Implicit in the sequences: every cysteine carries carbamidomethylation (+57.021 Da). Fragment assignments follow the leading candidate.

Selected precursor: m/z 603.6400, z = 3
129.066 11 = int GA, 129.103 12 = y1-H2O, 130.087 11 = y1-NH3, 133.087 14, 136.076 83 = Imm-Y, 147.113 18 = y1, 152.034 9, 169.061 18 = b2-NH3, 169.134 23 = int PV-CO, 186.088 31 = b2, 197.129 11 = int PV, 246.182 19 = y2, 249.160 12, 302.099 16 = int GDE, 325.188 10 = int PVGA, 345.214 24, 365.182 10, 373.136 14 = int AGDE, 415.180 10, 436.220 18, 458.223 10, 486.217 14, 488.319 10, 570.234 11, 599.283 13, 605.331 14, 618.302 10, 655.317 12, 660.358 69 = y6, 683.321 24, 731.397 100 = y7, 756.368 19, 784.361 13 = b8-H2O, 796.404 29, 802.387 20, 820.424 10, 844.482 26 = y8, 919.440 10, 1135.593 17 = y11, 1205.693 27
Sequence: GQYT[Formyl]PVGAYLAGDEIVK (prob. 0.85)
Theoretical neutral mass: 1807.8992 Da | Error: -0.6 ppm | Backbone bonds with an ion: 7 of 16 | Protein match: Pyruvate carboxylase (SMACR_05967, A0A8S8ZUM7) | Protein's organism: Sordaria macrospora | Observed mass: 1807.898 Da | Residues the ladder does not order: G1-Q2, Y3-V6, G7-Y9, G12-I15

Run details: Sampled organism(s): Sordaria macrospora. Conditions of this sample: material: mycelium; medium: Sordaria Westergaard's medium with 50 nM biotin and 40 mg/L arginine; time: 4 days growth; treatment: biotin boost 10 µM, 30 min; extract: biotin affinity purification (Strep-Tactin). The proteins were cleaved with trypsin. For these measurements the instrument was Q Exactive HF. Note that fragments of known charge are reported as if singly charged.